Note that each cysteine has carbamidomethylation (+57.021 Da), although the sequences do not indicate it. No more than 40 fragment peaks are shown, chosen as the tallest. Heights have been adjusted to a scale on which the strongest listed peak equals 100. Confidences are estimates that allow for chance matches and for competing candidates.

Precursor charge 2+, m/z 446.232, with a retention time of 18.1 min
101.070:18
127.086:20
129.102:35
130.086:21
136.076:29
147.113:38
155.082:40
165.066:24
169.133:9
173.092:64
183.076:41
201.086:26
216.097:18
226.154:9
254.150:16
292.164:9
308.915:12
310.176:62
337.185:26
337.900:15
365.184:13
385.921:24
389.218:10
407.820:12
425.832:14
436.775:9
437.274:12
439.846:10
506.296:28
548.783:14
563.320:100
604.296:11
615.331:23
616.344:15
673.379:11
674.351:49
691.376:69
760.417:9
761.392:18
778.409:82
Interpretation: [Acetyl]-ASQGPVYK 99%
Modified residues: acetylation on the N-terminus
Calculated monoisotopic mass: 890.4498 Da
Bond coverage: 6 of 7
Protein's organism: Homo sapiens
Measured neutral mass: 890.449 Da
Assigned peaks: 101.07 is Q immonium; 127.09 is internal GP-CO; 129.10 is y1-H2O; 130.09 is y1-NH3; 136.08 is Y immonium; 147.11 is y1; 155.08 is internal GP; 173.09 is a2; 183.08 is b2-H2O; 201.09 is b2; 216.10 is internal SQ; 254.15 is internal GPV; 292.16 is y2-H2O; 310.18 is y2; 506.30 is y4; 563.32 is y5; 674.35 is y6-NH3; 691.38 is y6; 778.41 is y7

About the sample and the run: Sample organism: Homo sapiens. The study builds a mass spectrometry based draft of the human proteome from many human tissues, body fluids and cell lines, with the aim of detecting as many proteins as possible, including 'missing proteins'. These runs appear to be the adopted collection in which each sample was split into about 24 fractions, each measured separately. Digestion was done with trypsin. For these spectra the fragmentation method was HCD.